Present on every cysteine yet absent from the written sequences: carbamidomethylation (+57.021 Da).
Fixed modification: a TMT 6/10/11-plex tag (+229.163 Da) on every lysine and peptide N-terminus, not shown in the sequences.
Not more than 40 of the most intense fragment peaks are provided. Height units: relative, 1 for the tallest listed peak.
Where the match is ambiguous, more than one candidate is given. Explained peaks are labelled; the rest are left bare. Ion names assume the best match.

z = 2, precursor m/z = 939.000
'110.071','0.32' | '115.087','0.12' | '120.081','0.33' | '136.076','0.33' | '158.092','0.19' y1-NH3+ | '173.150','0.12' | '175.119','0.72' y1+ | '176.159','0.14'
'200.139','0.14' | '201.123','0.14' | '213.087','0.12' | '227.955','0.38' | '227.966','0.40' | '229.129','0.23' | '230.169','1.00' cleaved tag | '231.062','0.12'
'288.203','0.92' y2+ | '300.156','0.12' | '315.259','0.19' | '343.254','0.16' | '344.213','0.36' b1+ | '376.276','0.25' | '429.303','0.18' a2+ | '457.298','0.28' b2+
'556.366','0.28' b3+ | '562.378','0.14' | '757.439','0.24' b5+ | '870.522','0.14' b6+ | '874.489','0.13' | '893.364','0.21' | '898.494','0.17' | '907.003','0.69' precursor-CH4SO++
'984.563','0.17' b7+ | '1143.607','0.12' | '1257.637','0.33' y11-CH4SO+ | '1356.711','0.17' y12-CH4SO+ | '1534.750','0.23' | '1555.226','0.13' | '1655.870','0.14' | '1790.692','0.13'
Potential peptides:
* NLVNSLNTLEM[+15.9949]DLR, 99%
Mods: oxidation on M11 | Calculated mass: 1875.9927 Da | Matched intensity: 53% | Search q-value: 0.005 | Residues whose order the peaks leave open: N4-S5, T8-D12

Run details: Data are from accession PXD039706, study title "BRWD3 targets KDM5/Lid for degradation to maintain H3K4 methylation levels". Sample source (organism): Drosophila melanogaster. Conditions of this sample: material: embryos; time: 18-24 h after egg laying; extract: anti-HA immunoprecipitation; mixed conditions: BRWD3-HA IP and Oregon-R control IP, 3 replicates each. The peptides result from digestion with trypsin. Acquisition: HCD on Orbitrap Fusion.